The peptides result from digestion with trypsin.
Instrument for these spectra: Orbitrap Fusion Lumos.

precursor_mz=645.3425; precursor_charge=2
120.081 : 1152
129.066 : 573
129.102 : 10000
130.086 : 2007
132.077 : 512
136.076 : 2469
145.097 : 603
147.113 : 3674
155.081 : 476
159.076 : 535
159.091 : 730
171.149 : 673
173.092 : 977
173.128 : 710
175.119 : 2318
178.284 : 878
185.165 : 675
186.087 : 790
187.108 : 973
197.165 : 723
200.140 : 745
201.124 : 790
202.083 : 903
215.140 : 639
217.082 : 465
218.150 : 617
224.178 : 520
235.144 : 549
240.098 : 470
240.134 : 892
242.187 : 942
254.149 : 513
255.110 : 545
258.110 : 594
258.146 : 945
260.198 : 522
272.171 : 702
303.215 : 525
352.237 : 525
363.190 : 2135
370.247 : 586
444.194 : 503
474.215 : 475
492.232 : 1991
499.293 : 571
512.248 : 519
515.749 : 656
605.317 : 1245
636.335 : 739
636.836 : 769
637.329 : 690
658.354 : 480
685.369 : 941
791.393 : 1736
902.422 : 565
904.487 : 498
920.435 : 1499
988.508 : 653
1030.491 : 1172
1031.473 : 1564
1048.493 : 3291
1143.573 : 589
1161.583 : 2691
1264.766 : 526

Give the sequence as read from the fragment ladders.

In neutral form, the 2+ precursor at m/z 645.3425 has a mass of 1288.670 Da.

With water plus a proton (19.018) as the starting point, the y ladder from the C-terminus reads:
y1 147.113: +128.095 = K
y3 363.190: +216.077 = tentatively C + L/I, or D + T, or E + S, order unknown
y4 492.232: +129.042 = E
y5 605.317: +113.085 = L/I
y6 791.393: +186.076 = W
y7 920.435: +129.042 = E
y8 1048.493: +128.058 = Q
y9 1161.583: +113.090 = L/I
Delta mass, final y ion to intact peptide (MH+): 128.09 = K

In the b series, reading runs from the N-terminus and begins at a proton (1.007):
b2 242.187: +241.180 = tentatively K + L/I, order unknown
b3 370.247: +128.060 = Q
b4 499.293: +129.046 = E
b5 685.369: +186.076 = W
b(n) 1143.573: +458.204 = a gap that this step does not resolve
Spacing between the final b ion and MH+ minus water: 128.09 = K

These steps get as far as KLQEWLE<216.077>K, leaving the gaps open. Leu and Ile weigh the same, so both are written L.

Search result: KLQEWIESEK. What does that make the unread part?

The gap of 216.077 is SE, calculated 216.075.
Calculated mass 1288.666 Da; observed 1288.670 Da.

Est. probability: 99%
Assigned peaks:
  129.10 y1-H2O+
  130.09 y1-NH3+
  147.11 y1+
  159.09 Imm-W
  217.08 int(ES)
  224.18 b2-H2O+
  240.10 int(QE-H2O)
  242.19 b2+
  258.11 int(QE)
  258.15 y2-H2O+
  352.24 b3-H2O+
  363.19 y3+
  370.25 b3+
  474.22 y4-H2O+
  492.23 y4+
  499.29 b4+
  515.75 y8-H2O++
  605.32 y5+
  636.34 parent-H2O++
  636.84 parent-NH3++
  685.37 b5+
  791.39 y6+
  902.42 y7-H2O+
  920.44 y7+
  1030.49 y8-H2O+
  1031.47 y8-NH3+
  1048.49 y8+
  1143.57 b9+
  1161.58 y9+